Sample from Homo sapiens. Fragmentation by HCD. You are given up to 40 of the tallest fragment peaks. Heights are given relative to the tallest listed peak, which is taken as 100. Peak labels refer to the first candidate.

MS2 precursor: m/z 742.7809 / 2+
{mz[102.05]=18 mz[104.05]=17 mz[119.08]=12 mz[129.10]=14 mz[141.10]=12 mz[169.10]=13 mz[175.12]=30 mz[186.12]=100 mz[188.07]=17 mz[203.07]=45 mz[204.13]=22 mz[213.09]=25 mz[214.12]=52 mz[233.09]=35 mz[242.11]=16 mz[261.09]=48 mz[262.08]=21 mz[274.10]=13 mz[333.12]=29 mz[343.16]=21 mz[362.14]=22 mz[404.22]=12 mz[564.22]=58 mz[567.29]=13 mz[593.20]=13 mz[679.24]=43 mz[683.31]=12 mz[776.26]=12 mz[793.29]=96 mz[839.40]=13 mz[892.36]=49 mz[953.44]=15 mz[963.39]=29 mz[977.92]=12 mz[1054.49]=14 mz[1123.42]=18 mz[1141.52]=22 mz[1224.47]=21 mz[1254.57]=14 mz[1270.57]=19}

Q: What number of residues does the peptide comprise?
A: 13 residues.

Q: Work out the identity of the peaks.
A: 102.05: imm(E) | 104.05: imm(M) | 175.12: y1 | 186.12: int. VN-CO | 214.12: int. VN | 233.09: a2 | 261.09: b2 | 262.08: int. TC(cam) | 333.12: int. TC(cam)A | 362.14: b3 | 564.22: y5 | 593.20: b5 | 679.24: y6 | 776.26: y7-NH3 | 793.29: y7 | 892.36: y8 | 963.39: y9 | 1123.42: y10 | 1224.47: y11

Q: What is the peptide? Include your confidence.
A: METC(cam)AVNN(deam)GGC(cam)DR
Confidence: 0.99
Also possible: none

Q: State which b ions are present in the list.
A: b2, b3 and b5.

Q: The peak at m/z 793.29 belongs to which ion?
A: Identity of m/z 793.29: y7 - the last 7 residues (NNGGCDR), charge 1+.

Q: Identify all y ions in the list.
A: y1, y5, y6, y7, y8, y9, y10 and y11.

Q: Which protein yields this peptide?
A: Signal peptide, CUB and EGF-like domain-containing protein 2 (SCUBE2, Q9NQ36), residues 283 to 295.